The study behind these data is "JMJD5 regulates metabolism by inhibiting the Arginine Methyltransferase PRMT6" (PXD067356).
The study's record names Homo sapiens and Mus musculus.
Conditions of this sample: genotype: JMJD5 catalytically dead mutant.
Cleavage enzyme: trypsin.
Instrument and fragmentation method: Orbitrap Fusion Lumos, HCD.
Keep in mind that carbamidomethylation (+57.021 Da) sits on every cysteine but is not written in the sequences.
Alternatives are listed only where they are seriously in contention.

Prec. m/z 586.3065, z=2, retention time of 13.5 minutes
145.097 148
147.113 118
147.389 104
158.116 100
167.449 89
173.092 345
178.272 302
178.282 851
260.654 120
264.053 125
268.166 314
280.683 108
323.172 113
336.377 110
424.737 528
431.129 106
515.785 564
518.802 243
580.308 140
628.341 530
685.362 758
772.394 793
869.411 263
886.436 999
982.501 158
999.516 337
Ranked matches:
* ATLNSGPGAQQK (prob. 0.99)
Chemical formula: C48H82N16O18; Intensity explained: 57%; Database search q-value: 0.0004; Precursor neutral mass: 1170.598 Da
Identified fragments: 145.097 -> a2, 147.113 -> y1, 173.092 -> b2, 268.166 -> b3-H2O, 628.341 -> y6, 685.362 -> y7, 772.394 -> y8, 869.411 -> y9-NH3, 886.436 -> y9, 982.501 -> y10-NH3, 999.516 -> y10